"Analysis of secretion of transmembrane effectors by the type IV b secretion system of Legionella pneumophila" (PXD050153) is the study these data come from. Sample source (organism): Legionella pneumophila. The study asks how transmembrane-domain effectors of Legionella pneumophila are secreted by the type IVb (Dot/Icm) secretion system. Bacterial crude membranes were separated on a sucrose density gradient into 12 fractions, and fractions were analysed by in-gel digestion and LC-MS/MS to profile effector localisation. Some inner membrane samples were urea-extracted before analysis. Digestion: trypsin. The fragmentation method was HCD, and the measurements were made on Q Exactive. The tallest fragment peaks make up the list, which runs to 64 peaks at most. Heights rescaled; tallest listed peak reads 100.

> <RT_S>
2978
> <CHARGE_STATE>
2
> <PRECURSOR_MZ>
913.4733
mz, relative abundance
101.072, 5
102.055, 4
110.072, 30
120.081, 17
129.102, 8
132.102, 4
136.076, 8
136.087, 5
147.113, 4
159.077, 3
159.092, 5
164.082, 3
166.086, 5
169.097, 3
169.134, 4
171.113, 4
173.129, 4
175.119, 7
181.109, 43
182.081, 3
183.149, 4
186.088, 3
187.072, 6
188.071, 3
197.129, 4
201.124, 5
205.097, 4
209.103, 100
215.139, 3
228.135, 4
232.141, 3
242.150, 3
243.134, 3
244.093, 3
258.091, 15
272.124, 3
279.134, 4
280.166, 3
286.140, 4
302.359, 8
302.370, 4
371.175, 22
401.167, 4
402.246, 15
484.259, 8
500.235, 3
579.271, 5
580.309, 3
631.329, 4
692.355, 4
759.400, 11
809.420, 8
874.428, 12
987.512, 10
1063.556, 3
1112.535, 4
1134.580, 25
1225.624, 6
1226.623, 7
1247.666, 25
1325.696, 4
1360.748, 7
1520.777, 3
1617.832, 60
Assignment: HAPC[+57.0215]IIFIDEIDAVGR - 90%
PTMs: carbamidomethylation on C4 | Elemental formula: C81H128N22O24S | Monoisotopic mass: 1824.9193 Da | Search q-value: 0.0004 | Measured neutral mass: 1824.932 Da | Order not fixed by the main ion series: H1-A2, E10-D12, A13-V14
Interpreted peaks:
209.103  b2
1617.832  y14
181.109  a2
110.072  H immonium
1247.666  y11
1134.580  y10
371.175  int(PC[+57.0215]I)
120.081  F immonium
258.091  int(PC[+57.0215])
402.246  y4
874.428  y8
759.400  y7
987.512  y9
809.420  y14^2+
484.259  int(PC[+57.0215]II)
1360.748  y12
175.119  y1
187.072  int(DA)
579.271  b5
631.329  int(PC[+57.0215]IIF)
286.140  int(DAV)
228.135  int(AVG)
171.113  int(AV)
102.055  E immonium
692.355  b6
169.097  int(AP)
159.077  int(DA-CO)
215.139  int(EI-CO)
1520.777  y13
232.141  y2
243.134  int(EI)